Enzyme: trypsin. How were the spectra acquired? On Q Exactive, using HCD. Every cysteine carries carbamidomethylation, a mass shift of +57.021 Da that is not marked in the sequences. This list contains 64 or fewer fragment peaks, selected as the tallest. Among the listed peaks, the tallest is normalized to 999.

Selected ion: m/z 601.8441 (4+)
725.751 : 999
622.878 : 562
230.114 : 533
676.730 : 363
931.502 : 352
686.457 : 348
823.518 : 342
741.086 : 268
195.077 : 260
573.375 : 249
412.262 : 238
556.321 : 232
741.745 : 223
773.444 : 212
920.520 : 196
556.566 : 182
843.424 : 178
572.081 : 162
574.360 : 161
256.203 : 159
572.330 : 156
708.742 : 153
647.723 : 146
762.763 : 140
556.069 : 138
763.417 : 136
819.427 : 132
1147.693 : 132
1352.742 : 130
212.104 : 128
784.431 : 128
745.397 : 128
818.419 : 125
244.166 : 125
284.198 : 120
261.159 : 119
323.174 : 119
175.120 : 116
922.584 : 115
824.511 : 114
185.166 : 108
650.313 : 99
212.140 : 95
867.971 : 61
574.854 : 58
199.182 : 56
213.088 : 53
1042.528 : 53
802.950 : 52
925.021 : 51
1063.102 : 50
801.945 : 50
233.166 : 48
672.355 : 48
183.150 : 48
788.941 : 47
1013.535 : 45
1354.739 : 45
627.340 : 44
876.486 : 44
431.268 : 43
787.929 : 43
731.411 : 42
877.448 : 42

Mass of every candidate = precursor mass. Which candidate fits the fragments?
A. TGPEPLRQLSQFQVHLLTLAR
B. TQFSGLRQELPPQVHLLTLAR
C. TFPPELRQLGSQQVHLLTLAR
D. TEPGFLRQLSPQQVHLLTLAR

B: TQFSGLRQELPPQVHLLTLAR. Matches (b and y ions) = 6 for A, 12 for B, 6 for C and 6 for D.

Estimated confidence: 0.99
Fragment annotation: 725.751 is y19^3+ | 622.878 is y11^2+ | 230.114 is b2 | 676.730 is y18^3+ | 686.457 is y6 | 823.518 is y7 | 573.375 is y5 | 412.262 is y7^2+ | 647.723 is y17^3+ | 1147.693 is y10 | 212.104 is b2-H2O | 323.174 is internal-PPQ | 175.120 is y1 | 922.584 is y8 | 213.088 is b2-NH3